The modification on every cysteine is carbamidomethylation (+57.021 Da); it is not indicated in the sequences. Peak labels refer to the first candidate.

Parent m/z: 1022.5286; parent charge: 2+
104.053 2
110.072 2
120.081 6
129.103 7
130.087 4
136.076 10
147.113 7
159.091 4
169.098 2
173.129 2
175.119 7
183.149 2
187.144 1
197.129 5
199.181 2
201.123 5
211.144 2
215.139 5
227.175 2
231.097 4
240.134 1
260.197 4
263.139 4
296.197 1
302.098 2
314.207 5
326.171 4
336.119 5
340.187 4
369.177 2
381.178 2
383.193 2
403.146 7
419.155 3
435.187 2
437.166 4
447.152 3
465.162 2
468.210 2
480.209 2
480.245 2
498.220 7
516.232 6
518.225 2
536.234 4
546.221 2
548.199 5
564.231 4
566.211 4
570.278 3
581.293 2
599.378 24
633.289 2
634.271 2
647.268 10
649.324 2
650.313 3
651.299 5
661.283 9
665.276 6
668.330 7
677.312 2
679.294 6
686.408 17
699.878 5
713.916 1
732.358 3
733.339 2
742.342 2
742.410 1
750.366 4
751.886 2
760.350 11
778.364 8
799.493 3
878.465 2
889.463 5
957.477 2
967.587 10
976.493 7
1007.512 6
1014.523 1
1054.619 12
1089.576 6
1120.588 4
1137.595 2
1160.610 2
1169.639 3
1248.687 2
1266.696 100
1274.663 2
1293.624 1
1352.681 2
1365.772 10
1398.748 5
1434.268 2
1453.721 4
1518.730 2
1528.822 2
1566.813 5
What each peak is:
  147.113 y1
  260.197 y2
  599.378 y5
  686.408 y6
  799.493 y7
  967.587 y9
  1054.619 y10
  1169.639 y11
  1266.696 y12
  1365.772 y13
  1528.822 y14
  215.139 b2
  516.232 b5
  679.294 b6
  778.364 b7
  129.103 y1-H2O
  130.087 y1-NH3
  1248.687 y12-H2O
  957.477 y18-NH3++
  197.129 b2-H2O
  326.171 b3-H2O
  383.193 b4-H2O
  498.220 b5-H2O
  661.283 b6-H2O
  760.350 b7-H2O
  187.144 a2
  651.299 a6
  750.366 a7
  169.098 int(PA)
  173.129 int(LS-CO)
  183.149 int(PI-CO)
  201.123 int(LS)
  211.144 int(PI)
  231.097 int(TE)
  263.139 int(YV)
  302.098 int(EGD)
  336.119 int(GDY)
  340.187 int(PIE)
  403.146 int(TEGD)
  435.187 int(GDYV)
  465.162 int(EGDY)
  468.210 int(PDSPA)
  581.293 int(PDSPAL)
  136.076 Imm-Y
Candidate sequences:
1) LTEGDYVPDSPALSPIELK (prob. 99%)
PTMs: none
Formula: C92H146N20O32
Explained intensity: 65%
Bonds covered: 12 of 18
Source protein: Cyclin-dependent kinase 11B (CDK11B, P21127)
Species: Homo sapiens
Measured neutral mass: 2043.043 Da
Stretches of unproven order: L1-T2, E3-D5, P11-A12, P15-E17

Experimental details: Origin (species): Homo sapiens. The sample: material: kidney tissue; method: LC-MS/MS, Q Exactive HF. Fragmentation was carried out by HCD.